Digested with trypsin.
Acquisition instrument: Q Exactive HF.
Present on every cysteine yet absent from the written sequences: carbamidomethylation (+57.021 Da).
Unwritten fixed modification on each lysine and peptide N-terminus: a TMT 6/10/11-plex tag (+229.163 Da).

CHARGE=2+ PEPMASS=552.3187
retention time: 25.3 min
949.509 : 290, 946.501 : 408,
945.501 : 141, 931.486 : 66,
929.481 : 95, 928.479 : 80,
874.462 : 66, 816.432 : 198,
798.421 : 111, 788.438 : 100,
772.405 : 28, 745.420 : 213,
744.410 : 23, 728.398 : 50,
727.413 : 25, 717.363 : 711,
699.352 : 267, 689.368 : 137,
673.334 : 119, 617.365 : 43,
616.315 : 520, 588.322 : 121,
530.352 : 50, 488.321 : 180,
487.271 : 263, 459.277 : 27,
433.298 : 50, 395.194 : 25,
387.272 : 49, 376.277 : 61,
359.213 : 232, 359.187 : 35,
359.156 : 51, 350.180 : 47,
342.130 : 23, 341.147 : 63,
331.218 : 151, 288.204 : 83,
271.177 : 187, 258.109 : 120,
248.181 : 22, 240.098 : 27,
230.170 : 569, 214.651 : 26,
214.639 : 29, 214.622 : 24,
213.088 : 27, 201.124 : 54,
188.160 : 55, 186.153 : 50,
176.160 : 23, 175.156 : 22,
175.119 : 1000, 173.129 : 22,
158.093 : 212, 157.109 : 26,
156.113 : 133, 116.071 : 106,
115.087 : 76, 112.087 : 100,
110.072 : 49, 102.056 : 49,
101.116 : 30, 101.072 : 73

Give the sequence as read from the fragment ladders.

Converting the precursor at m/z 552.3187 (2+) to neutral mass gives 1102.623 Da.

From the C-terminus, the y series, with water plus one proton (19.018) as its origin:
y1 175.119: +156.101 = R
y2 288.204: +113.085 = L/I
y3 387.272: +99.068 = V
y4 488.321: +101.049 = T
y5 617.365: +129.044 = E
y6 745.420: +128.055 = Q
Intact peptide (MH+) less the final y ion: 358.21 = E with the terminal +229.16

With a proton (1.007) as the starting point, the b ladder from the N-terminus reads:
b1 359.213: +358.206 = E with the terminal +229.16
b2 487.271: +128.058 = Q
b3 616.315: +129.044 = E
b4 717.363: +101.048 = T
b5 816.432: +99.069 = V
Last b -> MH+ - H2O (whole peptide): 269.19 = perhaps L/I + R (order unknown)

With a calculated mass of 1102.619 Da, EQETVLR is the matched peptide. The mass differences alone cannot distinguish L from I.

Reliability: confident, 98%
Annotated peaks: imm Q at 101.072 | imm E at 102.056 | imm R-NH3 at 112.087 | y1-H2O at 157.109 | y1-NH3 at 158.093 | internal TV-CO at 173.129 | y1 at 175.119 | internal TV at 201.124 | intact tag at 230.170 | internal QE-H2O at 240.098 | internal QE at 258.109 | y2-NH3 at 271.177 | y2 at 288.204 | a1 at 331.218 | internal QET-H2O at 341.147 | internal QET at 359.156 | b1 at 359.213 | y3 at 387.272 | a2 at 459.277 | b2 at 487.271 | y4 at 488.321 | a3 at 588.322 | b3 at 616.315 | y5 at 617.365 | a4 at 689.368 | b4-H2O at 699.352 | b4 at 717.363 | y6-H2O at 727.413 | y6-NH3 at 728.398 | y6 at 745.420 | a5 at 788.438 | b5-H2O at 798.421 | b5 at 816.432